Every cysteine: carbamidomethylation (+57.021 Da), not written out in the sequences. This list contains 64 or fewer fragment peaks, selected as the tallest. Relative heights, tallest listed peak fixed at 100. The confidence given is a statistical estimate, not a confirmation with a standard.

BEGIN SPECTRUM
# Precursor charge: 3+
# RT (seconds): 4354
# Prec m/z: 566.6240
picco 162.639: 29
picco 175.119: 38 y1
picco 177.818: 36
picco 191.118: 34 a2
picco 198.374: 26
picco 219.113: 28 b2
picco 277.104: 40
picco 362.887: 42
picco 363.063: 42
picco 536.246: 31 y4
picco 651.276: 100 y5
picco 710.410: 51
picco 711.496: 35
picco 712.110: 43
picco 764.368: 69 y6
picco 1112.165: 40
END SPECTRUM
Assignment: AFFLVQDIIDETMR [90%]
Mods: none
Formula: C77H120N18O23S
Precursor error: +0.4 ppm
Intensity explained: 44%
Backbone bonds with an ion: 5 of 13
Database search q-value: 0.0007
Organism: Mus musculus
Measured neutral mass: 1696.850 Da
Residues the ladder does not order: A1-F2, F3-I8, E11-M13

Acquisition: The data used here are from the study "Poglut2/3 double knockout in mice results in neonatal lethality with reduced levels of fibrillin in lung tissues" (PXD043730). Species: Mus musculus. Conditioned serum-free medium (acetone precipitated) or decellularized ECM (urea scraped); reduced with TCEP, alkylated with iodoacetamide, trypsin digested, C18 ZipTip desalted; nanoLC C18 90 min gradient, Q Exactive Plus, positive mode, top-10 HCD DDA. The digesting enzyme was trypsin. The fragmentation method was HCD.